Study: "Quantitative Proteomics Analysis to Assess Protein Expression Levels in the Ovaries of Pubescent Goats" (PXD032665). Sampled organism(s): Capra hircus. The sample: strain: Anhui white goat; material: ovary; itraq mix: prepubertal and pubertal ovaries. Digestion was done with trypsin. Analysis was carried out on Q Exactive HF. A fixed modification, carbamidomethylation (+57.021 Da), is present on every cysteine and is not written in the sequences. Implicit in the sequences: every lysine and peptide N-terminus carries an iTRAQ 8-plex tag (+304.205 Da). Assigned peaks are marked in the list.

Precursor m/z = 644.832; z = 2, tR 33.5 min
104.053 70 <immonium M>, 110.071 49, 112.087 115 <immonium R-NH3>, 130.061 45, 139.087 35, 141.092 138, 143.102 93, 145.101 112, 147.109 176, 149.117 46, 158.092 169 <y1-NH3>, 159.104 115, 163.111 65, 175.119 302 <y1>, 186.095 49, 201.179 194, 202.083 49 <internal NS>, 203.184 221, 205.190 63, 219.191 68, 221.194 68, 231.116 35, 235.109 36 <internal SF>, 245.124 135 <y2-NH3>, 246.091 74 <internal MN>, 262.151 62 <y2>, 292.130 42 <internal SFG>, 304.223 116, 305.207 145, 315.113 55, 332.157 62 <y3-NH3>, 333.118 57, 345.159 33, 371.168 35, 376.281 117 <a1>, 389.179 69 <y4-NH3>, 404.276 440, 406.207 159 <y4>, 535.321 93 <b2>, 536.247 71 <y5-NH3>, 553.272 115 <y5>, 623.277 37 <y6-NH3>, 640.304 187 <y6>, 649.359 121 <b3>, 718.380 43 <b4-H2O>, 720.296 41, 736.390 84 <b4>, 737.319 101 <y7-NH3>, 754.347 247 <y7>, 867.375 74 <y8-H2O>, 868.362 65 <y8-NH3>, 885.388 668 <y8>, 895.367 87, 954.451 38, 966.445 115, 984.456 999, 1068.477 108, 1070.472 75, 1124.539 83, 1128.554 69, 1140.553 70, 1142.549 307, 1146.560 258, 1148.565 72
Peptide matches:
1) VMNSFGSSR - 0.99
Molecular formula: C47[13C]7H89N16[15N]O17S
Calculated monoisotopic mass: 1287.6548 Da
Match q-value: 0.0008
Observed mass: 1287.649 Da
Order not fixed by the main ion series: G6-S7